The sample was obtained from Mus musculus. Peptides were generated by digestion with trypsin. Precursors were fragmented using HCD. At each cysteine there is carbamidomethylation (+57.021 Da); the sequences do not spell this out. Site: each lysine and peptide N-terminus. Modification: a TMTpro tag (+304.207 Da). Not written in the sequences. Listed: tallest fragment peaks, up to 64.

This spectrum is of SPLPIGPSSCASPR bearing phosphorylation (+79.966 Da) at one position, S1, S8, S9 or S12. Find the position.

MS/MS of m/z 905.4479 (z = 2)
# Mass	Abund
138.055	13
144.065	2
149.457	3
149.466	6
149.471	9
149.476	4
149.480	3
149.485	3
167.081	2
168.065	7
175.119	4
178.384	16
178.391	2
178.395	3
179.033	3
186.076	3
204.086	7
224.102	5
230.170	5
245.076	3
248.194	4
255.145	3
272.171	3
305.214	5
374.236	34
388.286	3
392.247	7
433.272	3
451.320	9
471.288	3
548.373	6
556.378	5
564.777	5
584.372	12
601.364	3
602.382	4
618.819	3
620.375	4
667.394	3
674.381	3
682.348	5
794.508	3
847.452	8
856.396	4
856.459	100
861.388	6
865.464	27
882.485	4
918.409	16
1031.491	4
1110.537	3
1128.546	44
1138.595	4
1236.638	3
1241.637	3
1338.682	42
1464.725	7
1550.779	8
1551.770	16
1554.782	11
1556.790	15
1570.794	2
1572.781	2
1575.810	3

When tested against y9 at 918.409, y11 at 1128.546 and y13 at 1338.682, the placement at S1 holds and the placement at S8 does not. Take y9 at 918.409, y11 at 1128.546 and y13 at 1338.682: this evidence fits S1 and not S9. y9 at 918.409, y11 at 1128.546 and y13 at 1338.682 will fit S1 but will not fit S12. The modified site is S1, giving S(+79.97)PLPIGPSSCASPR.

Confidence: 99%
Annotated peaks: {"175.12": "y1", "255.15": "y2-17", "272.17": "y2", "305.21": "cleaved tag", "471.29": "b2-98", "564.78": "y11(2+)", "584.37": "b3-98", "682.35": "b3", "794.51": "b5-98", "856.46": "parent-98(2+)", "861.39": "y8", "918.41": "y9", "1031.49": "y10", "1110.54": "y11-18", "1128.55": "y11", "1241.64": "y12", "1338.68": "y13"}